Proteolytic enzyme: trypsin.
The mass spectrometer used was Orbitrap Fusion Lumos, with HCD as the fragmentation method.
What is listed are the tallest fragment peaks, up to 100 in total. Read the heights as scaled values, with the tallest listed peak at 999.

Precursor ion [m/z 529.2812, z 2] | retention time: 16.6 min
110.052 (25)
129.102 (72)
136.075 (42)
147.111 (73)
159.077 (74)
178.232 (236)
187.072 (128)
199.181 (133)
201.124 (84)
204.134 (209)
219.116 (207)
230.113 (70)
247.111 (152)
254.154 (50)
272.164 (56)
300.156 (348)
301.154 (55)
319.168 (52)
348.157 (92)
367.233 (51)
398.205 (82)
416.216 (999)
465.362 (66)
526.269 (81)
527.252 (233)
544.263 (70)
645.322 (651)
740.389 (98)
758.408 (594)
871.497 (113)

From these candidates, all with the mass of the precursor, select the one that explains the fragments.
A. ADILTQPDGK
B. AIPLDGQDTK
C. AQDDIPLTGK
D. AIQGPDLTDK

Candidate A. Compare the matched b and y ions: 8 for A, 1 for B, 2 for C and 1 for D.

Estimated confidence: 99%
Identified fragments:
416.216,y4
645.322,y6
758.408,y7
300.156,b3
527.252,y5-NH3
204.134,y2
187.072,b2
871.497,y8
740.389,y7-H2O
398.205,y4-H2O
526.269,y5-H2O
159.077,a2
147.111,y1
129.102,y1-H2O
230.113,TQ internal
272.164,a3
301.154,y3-H2O